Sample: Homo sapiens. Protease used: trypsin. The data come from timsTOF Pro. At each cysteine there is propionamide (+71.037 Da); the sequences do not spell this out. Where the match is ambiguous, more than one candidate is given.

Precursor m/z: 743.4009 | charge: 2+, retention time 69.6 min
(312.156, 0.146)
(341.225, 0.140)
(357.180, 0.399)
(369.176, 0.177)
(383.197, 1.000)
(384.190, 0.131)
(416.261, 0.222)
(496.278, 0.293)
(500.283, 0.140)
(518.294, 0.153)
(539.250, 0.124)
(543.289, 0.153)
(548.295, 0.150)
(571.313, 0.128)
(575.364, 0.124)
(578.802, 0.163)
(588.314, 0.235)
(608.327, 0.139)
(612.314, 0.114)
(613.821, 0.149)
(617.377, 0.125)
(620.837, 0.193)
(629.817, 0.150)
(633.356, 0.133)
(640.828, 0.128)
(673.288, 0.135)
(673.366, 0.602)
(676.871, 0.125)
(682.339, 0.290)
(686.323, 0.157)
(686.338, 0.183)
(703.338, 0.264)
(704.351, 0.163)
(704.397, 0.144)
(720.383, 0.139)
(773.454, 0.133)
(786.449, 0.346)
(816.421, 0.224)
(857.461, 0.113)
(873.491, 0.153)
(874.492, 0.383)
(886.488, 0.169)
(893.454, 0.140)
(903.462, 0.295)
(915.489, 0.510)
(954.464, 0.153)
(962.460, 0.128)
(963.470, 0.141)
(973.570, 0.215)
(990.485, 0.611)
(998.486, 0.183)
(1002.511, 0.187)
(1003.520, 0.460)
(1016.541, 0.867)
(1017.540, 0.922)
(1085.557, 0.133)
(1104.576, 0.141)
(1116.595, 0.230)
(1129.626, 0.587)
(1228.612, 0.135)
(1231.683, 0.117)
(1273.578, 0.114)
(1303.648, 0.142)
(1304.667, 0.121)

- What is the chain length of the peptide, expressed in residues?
  Length: 12 residues.

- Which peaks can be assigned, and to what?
  b3 357.180, y3 416.261, b5 571.313, y10-NH3++ 620.837, y5 673.366, b6-H2O 682.339, y6 786.449, y7 915.489, y8 1016.541, y8 iso1 1017.540, y9 1129.626

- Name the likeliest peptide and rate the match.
  DLQITEIQEQLR
Match confidence: confident

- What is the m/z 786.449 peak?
  For m/z 786.449, the assignment is y6: the last 6 residues (IQEQLR), charge 1+.

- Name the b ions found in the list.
  b3 and b5.

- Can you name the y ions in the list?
  y3, y5, y6, y7, y8 and y9.